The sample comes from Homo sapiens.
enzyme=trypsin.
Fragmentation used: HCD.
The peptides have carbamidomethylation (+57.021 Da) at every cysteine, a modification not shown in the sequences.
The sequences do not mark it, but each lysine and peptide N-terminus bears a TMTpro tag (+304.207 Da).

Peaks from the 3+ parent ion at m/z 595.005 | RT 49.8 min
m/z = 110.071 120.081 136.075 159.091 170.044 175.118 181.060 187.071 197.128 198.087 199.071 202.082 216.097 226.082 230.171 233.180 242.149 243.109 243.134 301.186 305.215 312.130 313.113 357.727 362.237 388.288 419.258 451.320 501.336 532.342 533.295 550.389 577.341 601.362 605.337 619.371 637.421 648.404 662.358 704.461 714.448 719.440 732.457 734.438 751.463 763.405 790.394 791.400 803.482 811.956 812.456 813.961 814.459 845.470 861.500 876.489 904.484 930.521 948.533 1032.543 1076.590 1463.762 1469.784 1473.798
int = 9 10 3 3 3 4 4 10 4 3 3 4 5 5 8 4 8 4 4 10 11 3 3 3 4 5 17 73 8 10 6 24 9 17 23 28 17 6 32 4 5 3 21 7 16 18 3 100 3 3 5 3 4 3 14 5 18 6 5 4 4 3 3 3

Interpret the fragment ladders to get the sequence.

Given a precursor m/z of 595.005 and a charge of 3+, the neutral mass equals 1781.993 Da.

y ions read from the C-terminal end; the starting point is water plus a proton (19.018):
y1 451.320: +432.302 = K(+304.21)
y2 550.389: +99.069 = V
y3 637.421: +87.032 = S
y4 751.463: +114.042 = N
Subtract the last y ion from the whole peptide (MH+): 1031.54 = a gap, left open

With a proton (1.007) as the starting point, the b ladder from the N-terminus reads:
b1 362.237: +361.230 = G with the terminal +304.21
b2 419.258: +57.021 = G
b3 605.337: +186.079 = W
b4 662.358: +57.021 = G
b5 791.400: +129.042 = E
b6 904.484: +113.084 = L/I
b7 1032.543: +128.059 = Q

GGWGELQNSVK is the matched peptide, and its calculated mass is 1781.992 Da. Caveat: nothing in these steps tells L from I.

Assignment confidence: 99%
Peaks accounted for: y1 = 451.320, y2 = 550.389, y3 = 637.421, y4 = 751.463, b1 = 362.237, b2 = 419.258, b3 = 605.337, b4 = 662.358, b5 = 791.400, b6 = 904.484, b7 = 1032.543, y4-NH3 = 734.438, a3 = 577.341, a5 = 763.405, a6 = 876.489, internal-GE = 187.071, internal-NS = 202.082, internal-LQ = 242.149, internal-QN = 243.109, internal-EL = 243.134, imm W = 159.091, cleaved tag = 305.215